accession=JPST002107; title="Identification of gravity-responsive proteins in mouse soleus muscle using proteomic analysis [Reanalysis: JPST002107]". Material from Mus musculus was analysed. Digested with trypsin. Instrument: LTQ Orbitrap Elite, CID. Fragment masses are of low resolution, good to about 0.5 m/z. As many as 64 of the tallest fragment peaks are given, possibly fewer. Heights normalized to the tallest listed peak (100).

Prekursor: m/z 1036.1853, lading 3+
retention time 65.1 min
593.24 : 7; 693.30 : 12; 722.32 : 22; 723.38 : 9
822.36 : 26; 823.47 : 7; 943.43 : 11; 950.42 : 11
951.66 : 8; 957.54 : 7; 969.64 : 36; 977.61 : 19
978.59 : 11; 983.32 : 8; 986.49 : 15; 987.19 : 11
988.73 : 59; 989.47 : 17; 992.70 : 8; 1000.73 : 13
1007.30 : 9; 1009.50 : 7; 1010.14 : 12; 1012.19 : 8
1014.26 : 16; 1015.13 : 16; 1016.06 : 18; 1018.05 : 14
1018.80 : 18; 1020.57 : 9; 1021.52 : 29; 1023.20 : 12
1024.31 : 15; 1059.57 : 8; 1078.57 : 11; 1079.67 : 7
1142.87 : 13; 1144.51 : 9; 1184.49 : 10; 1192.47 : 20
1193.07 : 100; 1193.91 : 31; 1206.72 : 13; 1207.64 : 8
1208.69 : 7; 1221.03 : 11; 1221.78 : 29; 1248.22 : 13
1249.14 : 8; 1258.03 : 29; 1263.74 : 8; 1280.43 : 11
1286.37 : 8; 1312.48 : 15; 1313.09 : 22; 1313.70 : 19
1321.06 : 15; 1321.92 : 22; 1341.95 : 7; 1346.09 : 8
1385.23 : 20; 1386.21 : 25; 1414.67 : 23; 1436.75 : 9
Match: AAHK(cm)QEPGLGFSFELTEQQKEFQATAR
Estimated confidence: 30%
Lower-ranked matches: n/a
Precursor neutral mass: 3105.534 Da
Peak assignments:
- 693.30: y6
- 822.36: y7
- 823.47: y7+i
- 943.43: y24³⁺
- 950.42: y8
- 988.73: y25³⁺
- 1078.57: y9
- 1079.67: y9+i
- 1144.51: y20²⁺
- 1193.07: y21²⁺
- 1206.72: y10
- 1321.06: y23²⁺
- 1414.67: y24²⁺
- 1436.75: y12